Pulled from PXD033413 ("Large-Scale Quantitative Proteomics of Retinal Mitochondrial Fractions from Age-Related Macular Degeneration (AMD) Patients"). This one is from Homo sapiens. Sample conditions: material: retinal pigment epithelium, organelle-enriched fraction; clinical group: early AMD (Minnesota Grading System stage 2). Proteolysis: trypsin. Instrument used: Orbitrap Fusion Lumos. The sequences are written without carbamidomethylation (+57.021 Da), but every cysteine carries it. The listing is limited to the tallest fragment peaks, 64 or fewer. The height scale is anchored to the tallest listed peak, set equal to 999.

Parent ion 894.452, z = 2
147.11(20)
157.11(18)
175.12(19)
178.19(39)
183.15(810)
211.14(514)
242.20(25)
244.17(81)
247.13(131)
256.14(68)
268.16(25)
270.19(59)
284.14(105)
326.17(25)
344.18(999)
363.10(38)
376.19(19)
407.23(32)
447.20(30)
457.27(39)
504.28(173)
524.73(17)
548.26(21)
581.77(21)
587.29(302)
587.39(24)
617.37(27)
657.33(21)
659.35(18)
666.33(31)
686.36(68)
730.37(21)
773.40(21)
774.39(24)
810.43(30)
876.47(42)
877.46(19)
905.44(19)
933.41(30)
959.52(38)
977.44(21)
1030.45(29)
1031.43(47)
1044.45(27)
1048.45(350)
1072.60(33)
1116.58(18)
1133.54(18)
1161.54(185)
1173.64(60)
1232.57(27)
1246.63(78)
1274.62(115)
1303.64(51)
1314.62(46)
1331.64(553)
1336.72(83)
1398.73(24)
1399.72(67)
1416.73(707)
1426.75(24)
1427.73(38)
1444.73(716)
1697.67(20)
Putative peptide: RLW(+15.99)DVSCDLLGLPID (confidence 75%)
Observed mass: 1786.889 Da
Ion assignments:
147.11(20) [?]
157.11(18) [?]
175.12(19) [?]
178.19(39) [?]
183.15(810) [LP-CO internal]
211.14(514) [LP internal]
242.20(25) [a2]
244.17(81) [?]
247.13(131) [y2]
256.14(68) [?]
268.16(25) [GLP internal]
270.19(59) [b2]
284.14(105) [?]
326.17(25) [y3-H2O]
344.18(999) [y3]
363.10(38) [SCD internal]
376.19(19) [?]
407.23(32) [?]
447.20(30) [?]
457.27(39) [y4]
504.28(173) [?]
524.73(17) [b8 2+]
548.26(21) [?]
581.77(21) [?]
587.29(302) [b4]
587.39(24) [?]
617.37(27) [?]
657.33(21) [?]
659.35(18) [?]
666.33(31) [b11 2+]
686.36(68) [b5]
730.37(21) [?]
773.40(21) [b6]
774.39(24) [?]
810.43(30) [?]
876.47(42) [?]
877.46(19) [?]
905.44(19) [?]
933.41(30) [b7]
959.52(38) [?]
977.44(21) [?]
1030.45(29) [b8-H2O]
1031.43(47) [b8-NH3]
1044.45(27) [?]
1048.45(350) [b8]
1072.60(33) [?]
1116.58(18) [?]
1133.54(18) [a9]
1161.54(185) [b9]
1173.64(60) [?]
1232.57(27) [?]
1246.63(78) [a10]
1274.62(115) [b10]
1303.64(51) [a11]
1314.62(46) [b11-NH3]
1331.64(553) [b11]
1336.72(83) [?]
1398.73(24) [?]
1399.72(67) [?]
1416.73(707) [a12]
1426.75(24) [?]
1427.73(38) [?]
1444.73(716) [b12]
1697.67(20) [?]